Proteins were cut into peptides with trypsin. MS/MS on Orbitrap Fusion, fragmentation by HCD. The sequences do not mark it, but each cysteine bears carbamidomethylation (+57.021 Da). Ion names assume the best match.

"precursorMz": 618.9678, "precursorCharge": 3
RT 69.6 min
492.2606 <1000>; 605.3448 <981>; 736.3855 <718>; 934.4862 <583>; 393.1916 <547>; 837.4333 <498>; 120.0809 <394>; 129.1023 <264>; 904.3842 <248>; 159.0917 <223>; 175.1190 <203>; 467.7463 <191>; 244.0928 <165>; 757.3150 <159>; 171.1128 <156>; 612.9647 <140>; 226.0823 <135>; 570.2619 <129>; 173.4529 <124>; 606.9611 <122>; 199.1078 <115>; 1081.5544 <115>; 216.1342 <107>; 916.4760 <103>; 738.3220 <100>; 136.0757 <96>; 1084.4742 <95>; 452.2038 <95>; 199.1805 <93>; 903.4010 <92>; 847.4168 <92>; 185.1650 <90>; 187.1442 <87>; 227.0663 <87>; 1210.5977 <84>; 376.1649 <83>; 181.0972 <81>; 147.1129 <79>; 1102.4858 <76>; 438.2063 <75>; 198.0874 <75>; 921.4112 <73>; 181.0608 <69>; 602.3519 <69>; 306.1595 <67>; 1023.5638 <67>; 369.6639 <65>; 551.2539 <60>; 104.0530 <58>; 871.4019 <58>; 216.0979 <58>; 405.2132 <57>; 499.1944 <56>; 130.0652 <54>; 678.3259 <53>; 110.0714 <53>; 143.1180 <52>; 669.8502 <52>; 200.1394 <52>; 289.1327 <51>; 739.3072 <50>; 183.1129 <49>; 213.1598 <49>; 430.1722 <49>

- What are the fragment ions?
  175.1190  y1+ +R
306.1595  y2+ +M
393.1916  y3+ +S
492.2606  y4+ +V
605.3448  y5+ +L
736.3855  y6+ +M
837.4333  y7+ +T
934.4862  y8+ +P
467.7463  y8++
1081.5544  y9+ +F
1210.5977  y10+ +E
669.8502  y11++ +K
244.0928  b2+ +QD
430.1722  b3+ +W
921.4112  b7+
289.1327  y2-NH3+
376.1649  y3-NH3+
916.4760  y8-H2O+
226.0823  b2-H2O+
227.0663  b2-NH3+
499.1944  b4-H2O+
757.3150  b6-NH3+
903.4010  b7-H2O+
904.3842  b7-NH3+
452.2038  b7-H2O++
1102.4858  b9-NH3+
551.2539  b9-H2O++
216.0979  a2+
612.9647  parent-H2O+++
171.1128  int(PT-CO)
181.0972  int(PT-H2O)
185.1650  int(LV-CO)
199.1078  int(PT)
213.1598  int(LV)
216.1342  int(SK)
405.2132  int(KEF)
104.0530  M immonium
120.0809  F immonium
159.0917  W immonium

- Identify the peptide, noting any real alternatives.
  QDWSKEFPTMLVSMR
How sure: 0.99

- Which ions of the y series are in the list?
  y1, y2, y3, y4, y5, y6, y7, y8, y9, y10 and y11.

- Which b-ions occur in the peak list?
  b2, b3 and b7.